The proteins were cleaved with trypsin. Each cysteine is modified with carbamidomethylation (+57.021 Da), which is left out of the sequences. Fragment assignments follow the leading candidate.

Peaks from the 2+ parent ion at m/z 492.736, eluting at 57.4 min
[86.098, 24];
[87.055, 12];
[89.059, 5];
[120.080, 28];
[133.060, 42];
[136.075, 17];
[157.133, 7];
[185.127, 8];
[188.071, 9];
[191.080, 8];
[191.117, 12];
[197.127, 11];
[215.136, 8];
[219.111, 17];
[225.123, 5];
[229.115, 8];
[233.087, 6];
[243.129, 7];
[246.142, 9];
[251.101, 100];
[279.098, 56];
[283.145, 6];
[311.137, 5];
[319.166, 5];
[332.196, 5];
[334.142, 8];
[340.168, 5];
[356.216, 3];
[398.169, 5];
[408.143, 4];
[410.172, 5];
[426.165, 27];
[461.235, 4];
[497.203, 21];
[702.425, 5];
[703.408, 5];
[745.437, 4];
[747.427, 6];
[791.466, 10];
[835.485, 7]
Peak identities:
y1: 133.060
y2: 246.142
b2: 279.098
b3: 426.165
b4: 497.203
y2-NH3: 229.115
a2: 251.101
a3: 398.169
internal-AI-CO: 157.133
internal-AI: 185.127
internal-FA-CO: 191.117
internal-IE-CO: 215.136
internal-FA: 219.111
internal-IE-H2O: 225.123
internal-IE: 243.129
internal-YF-CO: 283.145
internal-YF: 311.137
internal-FAI: 332.196
internal-IEL: 356.216
internal-FAIE: 461.235
imm. L/I: 86.098
imm. N: 87.055
imm. F: 120.080
imm. Y: 136.075
Assignment: DYFAIELN (confidence 99%)
PTMs: none
Molecular formula: C46H65N9O15
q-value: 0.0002
Order not shown by the fragments: D1-Y2, I5-E6